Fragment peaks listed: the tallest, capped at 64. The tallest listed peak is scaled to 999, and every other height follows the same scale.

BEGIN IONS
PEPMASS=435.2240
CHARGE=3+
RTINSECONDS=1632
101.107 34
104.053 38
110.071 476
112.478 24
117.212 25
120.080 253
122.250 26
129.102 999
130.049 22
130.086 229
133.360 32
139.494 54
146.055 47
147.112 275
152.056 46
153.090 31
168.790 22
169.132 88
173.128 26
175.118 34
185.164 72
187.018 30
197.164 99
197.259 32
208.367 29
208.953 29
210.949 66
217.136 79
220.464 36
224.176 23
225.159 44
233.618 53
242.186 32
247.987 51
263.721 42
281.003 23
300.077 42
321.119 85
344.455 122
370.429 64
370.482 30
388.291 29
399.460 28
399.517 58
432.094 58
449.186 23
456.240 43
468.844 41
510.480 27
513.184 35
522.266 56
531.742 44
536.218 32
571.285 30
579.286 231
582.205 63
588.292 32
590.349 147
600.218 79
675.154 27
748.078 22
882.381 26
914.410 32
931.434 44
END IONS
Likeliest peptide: KLMTNHGGGNFK (99%)
Elemental formula: C56H90N18O16S
Monoisotopic mass: 1302.6503 Da
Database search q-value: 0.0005
Measured neutral mass: 1302.650 Da
Peptide ends: one end was not made by the enzyme
Residues the ladder does not order: T4-H6, G8-F11
Fragment assignments: 147.112 is y1; 522.266 is y5; 579.286 is y6; 931.434 is y9; 531.742 is y10^2+; 588.292 is y11^2+; 242.186 is b2; 129.102 is y1-H2O; 130.086 is y1-NH3; 914.410 is y9-NH3; 224.176 is b2-H2O; 225.159 is b2-NH3; 571.285 is b5-NH3; 101.107 is a1; 104.053 is M immonium; 110.071 is H immonium; 120.080 is F immonium

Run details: Sample conditions: material: cell-free expression reaction (PURE system); time: 16 h at 37 °C; extract: tryptic digest. Enzyme used for proteolysis: trypsin. Note that the instrument was Q Exactive.